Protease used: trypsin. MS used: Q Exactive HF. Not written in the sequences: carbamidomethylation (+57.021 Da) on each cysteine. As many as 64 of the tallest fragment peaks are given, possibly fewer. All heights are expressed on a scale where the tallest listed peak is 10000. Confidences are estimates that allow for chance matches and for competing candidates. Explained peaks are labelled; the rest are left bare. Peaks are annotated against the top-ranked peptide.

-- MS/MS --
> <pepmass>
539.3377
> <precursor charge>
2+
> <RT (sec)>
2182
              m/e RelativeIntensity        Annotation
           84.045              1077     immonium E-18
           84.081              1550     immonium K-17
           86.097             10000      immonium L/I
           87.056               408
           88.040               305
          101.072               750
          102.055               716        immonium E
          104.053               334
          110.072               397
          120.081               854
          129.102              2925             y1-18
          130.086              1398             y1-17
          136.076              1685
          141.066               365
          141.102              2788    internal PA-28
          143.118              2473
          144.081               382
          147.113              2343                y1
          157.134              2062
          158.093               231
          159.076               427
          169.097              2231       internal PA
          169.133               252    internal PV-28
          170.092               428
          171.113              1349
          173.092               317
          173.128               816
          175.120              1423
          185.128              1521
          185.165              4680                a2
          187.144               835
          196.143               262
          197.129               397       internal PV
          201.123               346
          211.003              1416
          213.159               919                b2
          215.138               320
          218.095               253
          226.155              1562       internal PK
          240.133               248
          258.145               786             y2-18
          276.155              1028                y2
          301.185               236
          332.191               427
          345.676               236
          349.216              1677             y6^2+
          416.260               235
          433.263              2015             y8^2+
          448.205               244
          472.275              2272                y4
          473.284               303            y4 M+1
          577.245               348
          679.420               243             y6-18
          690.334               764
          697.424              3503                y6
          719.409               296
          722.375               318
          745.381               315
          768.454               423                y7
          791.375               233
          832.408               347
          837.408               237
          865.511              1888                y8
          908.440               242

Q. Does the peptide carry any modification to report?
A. No, none.

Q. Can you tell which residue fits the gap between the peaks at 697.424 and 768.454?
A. The two peaks differ by 71.030; this matches alanine (A), residue mass 71.037.

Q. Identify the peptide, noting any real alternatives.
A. VIPAPKPVEK
Certainty: 99%